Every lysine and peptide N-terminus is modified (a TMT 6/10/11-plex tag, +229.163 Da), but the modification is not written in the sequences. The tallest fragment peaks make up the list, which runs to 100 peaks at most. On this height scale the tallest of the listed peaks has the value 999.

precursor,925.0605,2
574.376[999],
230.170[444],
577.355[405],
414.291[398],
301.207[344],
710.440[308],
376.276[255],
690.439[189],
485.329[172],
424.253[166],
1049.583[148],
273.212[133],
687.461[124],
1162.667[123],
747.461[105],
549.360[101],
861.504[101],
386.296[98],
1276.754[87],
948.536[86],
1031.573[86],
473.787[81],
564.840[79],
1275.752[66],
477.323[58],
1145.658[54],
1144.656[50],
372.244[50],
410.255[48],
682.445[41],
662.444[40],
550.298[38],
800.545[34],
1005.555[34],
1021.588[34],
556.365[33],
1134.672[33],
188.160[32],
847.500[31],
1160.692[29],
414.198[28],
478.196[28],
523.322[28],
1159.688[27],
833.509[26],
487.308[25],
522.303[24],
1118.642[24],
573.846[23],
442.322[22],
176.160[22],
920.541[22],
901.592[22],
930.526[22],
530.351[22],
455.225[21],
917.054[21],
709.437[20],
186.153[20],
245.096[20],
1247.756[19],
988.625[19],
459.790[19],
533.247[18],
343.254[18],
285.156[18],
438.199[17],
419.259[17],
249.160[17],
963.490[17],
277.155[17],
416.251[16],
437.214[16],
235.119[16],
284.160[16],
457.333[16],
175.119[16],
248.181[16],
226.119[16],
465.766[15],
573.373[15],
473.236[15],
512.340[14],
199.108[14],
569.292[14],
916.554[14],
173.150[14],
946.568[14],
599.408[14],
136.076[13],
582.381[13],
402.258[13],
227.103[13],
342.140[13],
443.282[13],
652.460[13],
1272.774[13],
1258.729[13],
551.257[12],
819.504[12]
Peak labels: 376.28 is y1; 477.32 is y2; 574.38 is y3; 687.46 is y4; 800.55 is y5; 901.59 is y6; 988.63 is y7; 1159.69 is y9; 1272.77 is y10; 301.21 is b1; 414.29 is b2; 577.36 is b3; 690.44 is b4; 747.46 is b5; 861.50 is b6; 948.54 is b7; 1049.58 is b8; 1162.67 is b9; 1275.75 is b10; 556.37 is y3-H2O; 930.53 is b7-H2O; 1031.57 is b8-H2O; 1144.66 is b9-H2O; 1258.73 is b10-NH3; 273.21 is a1; 386.30 is a2; 549.36 is a3; 662.44 is a4; 833.51 is a6; 920.54 is a7; 1021.59 is a8; 1134.67 is a9; 1247.76 is a10; 916.55 is precursor-NH3++; 199.11 is internal-PT; 249.16 is internal-LY-CO; 277.16 is internal-LY; 285.16 is internal-LGN; 136.08 is imm Y; 230.17 is cleaved tag; 917.05 is precursor-NH3++ 13C; 1145.66 is b9-H2O 13C; 1160.69 is y9 13C; 1276.75 is b10 13C
Interpretation: ALYLGNSTLIPTK
Est. probability: 99%
Not ruled out: none found
PTMs: only the fixed ones; Chemical formula: C80[13C]8H147N17[15N]2O23; Calculated mass: 1848.1126 Da; Precursor mass error: -3.3 ppm; Bond coverage: 12 of 12; Protein: LD37516p (Dmel\CG11771, Q9VC06); Precursor neutral mass: 1848.106 Da

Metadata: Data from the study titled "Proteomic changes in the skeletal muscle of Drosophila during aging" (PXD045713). Biological source: Drosophila melanogaster. For digestion, trypsin was used. Fragment spectra were generated by HCD and measured on Orbitrap Fusion.